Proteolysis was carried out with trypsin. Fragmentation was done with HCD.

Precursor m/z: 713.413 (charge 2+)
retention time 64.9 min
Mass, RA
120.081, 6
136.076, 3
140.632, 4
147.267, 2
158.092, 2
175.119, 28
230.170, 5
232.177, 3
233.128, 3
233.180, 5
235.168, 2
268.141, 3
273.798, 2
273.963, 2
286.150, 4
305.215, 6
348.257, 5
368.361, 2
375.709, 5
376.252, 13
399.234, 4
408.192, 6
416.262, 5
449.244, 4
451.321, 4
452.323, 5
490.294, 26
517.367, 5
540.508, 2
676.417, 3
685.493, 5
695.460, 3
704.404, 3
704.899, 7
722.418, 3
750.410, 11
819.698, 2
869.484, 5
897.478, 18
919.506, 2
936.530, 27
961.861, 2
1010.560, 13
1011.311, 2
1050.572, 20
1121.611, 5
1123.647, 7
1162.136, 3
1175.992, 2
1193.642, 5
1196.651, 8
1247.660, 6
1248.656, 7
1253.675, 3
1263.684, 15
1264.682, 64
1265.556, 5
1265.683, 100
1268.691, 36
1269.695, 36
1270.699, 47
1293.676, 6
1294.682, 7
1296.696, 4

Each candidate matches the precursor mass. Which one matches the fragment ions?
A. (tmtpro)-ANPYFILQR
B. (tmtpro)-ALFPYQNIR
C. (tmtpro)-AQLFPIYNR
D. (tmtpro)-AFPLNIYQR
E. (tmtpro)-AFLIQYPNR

(tmtpro)-ANPYFILQR, choice A.

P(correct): 99%
Marked peaks: 120.081 -> Imm-F, 136.076 -> Imm-Y, 158.092 -> y1-NH3, 175.119 -> y1, 286.150 -> y2-NH3, 305.215 -> cleaved tag, 348.257 -> a1, 376.252 -> b1, 399.234 -> y3-NH3, 408.192 -> PYF internal, 416.262 -> y3, 490.294 -> b2, 676.417 -> y5, 704.404 -> prec-H2O++, 704.899 -> prec-NH3++, 722.418 -> a4, 750.410 -> b4, 869.484 -> a5, 897.478 -> b5, 919.506 -> y7-NH3, 936.530 -> y7, 1010.560 -> b6, 1050.572 -> y8, 1123.647 -> b7